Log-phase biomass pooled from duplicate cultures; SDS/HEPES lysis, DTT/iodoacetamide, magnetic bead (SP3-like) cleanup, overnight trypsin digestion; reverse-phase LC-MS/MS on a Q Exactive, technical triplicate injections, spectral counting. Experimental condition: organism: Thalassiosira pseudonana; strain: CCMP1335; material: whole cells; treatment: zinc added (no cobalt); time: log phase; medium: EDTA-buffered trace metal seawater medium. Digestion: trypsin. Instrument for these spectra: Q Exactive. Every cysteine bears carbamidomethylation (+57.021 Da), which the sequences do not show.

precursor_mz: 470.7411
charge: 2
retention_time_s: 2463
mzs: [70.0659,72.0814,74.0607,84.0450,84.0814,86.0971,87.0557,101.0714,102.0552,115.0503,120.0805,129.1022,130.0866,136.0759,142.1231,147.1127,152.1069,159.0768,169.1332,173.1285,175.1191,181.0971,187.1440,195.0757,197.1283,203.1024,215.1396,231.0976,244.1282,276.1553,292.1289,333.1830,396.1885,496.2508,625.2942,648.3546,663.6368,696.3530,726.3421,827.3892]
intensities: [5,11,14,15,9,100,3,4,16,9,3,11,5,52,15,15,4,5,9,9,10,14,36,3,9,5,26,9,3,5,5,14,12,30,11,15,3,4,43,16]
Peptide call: LTTEYASR (very high, 99%)
Modifications: none
Calculated mass: 939.4662 Da
Precursor mass error: +1.6 ppm
Measured neutral mass: 939.468 Da
Order taken from the database: Y5-S7
Annotation: 74.06 (immonium T) | 84.05 (immonium E-H2O) | 86.10 (immonium L/I) | 102.06 (immonium E) | 136.08 (immonium Y) | 159.08 (int AS) | 175.12 (y1) | 187.14 (a2) | 197.13 (b2-H2O) | 203.10 (int TT) | 215.14 (b2) | 231.10 (int TE) | 496.25 (y4) | 625.29 (y5) | 726.34 (y6) | 827.39 (y7)